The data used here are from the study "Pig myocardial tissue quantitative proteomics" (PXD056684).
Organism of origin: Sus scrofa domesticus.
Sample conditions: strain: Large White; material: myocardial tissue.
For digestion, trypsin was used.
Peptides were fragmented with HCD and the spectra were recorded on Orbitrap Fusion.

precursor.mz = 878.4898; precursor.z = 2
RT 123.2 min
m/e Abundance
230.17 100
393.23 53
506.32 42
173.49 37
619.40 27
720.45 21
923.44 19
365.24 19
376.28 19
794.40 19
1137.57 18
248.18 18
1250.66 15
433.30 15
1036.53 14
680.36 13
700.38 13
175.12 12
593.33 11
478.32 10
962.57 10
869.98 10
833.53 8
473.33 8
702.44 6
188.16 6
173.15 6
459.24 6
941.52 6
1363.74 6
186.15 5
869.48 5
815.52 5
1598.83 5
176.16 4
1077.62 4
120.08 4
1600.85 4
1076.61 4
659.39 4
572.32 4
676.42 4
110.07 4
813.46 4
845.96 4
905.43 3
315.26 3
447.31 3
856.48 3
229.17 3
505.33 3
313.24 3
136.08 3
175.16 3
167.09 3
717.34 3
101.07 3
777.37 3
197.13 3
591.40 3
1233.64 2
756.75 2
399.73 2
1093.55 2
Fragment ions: cleaved tag 230.17 | b1 393.23 | b2 506.32 | b3 619.40 | b4 720.45 | y6 923.44 | a1 365.24 | y1 376.28 | y5 794.40 | y8 1137.57 | y9 1250.66 | y2 433.30 | y7 1036.53 | y4 680.36 | y3 593.33 | a2 478.32 | b6 962.57 | precursor-NH3++ 869.98 | b5 833.53 | b4-H2O 702.44 | y10 1363.74 | precursor-H2O++ 869.48 | b5-H2O 815.52 | b7 M+1 1077.62 | b7 1076.61 | y6-H2O 905.43 | imm. Y 136.08 | y5-NH3 777.37 | a3 591.40 | y9-NH3 1233.64
Proposed peptides: {"[TMT6plex]-YILTLENSC[Carbamidomethyl]GK[TMT6plex]": "almost certain"}
PTMs: a TMT 6/10/11-plex tag on the N-terminus, carbamidomethylation on C9 and a TMT 6/10/11-plex tag on K11
Formula: C72[13C]8H132N16[15N]2O23S
Precursor error: +0.5 ppm
Backbone bonds with an ion: 10 of 10